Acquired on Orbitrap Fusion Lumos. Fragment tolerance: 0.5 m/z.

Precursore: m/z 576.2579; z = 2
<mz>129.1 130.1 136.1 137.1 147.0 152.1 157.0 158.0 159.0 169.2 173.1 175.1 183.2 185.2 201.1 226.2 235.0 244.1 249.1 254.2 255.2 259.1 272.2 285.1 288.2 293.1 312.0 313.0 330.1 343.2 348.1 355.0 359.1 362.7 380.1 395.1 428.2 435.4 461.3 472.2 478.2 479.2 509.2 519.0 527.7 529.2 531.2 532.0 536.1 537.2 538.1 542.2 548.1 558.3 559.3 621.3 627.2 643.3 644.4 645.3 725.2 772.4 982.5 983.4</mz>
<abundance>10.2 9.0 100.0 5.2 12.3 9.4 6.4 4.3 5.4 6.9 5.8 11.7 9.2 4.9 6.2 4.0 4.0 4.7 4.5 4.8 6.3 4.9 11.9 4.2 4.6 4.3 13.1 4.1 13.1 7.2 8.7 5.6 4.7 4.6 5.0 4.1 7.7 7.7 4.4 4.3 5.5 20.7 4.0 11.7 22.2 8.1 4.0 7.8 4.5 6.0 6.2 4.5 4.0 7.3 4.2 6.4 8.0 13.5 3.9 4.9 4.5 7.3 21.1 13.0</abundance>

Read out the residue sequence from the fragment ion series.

Charge 2+ and m/z 576.2579 put the neutral mass of the precursor at 1150.501 Da.

With water plus a proton (19.018) as the starting point, the y ladder from the C-terminus reads:
y1 175.1: +156.1 = R
y2 272.2: +97.1 = P
y3 343.2: +71.0 = A
y4 472.2: +129.0 = E
y5 529.2: +57.0 = G
y6 643.3: +114.1 = N
y7 772.4: +129.1 = E
What is left from the last y ion to MH+: 379.1 = residues left unassigned

b ladder (N-terminus first), start = proton (1.007):
b? 380.1: +379.1 = residues left unassigned
b? 509.2: +129.1 = E

These steps get as far as [379.1]ENGEAPR, leaving the gaps open.

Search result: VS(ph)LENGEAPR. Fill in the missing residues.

379.1: VS(ph)L, 379.151 by calculation
Its calculated mass is 1150.502 Da, and the precursor gives 1150.501.

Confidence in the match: firm
Identified fragments: [(175.1, "y1+"), (272.2, "y2+"), (343.2, "y3+"), (472.2, "y4+"), (529.2, "y5+"), (643.3, "y6+"), (772.4, "y7+"), (380.1, "b3+"), (509.2, "b4+"), (157.0, "y1-H2O+"), (254.2, "y2-H2O+"), (255.2, "y2-NH3+"), (169.2, "b2-H3PO4+"), (249.1, "b2-H2O+"), (527.7, "prec-H3PO4++"), (644.4, "y6+ 13C")]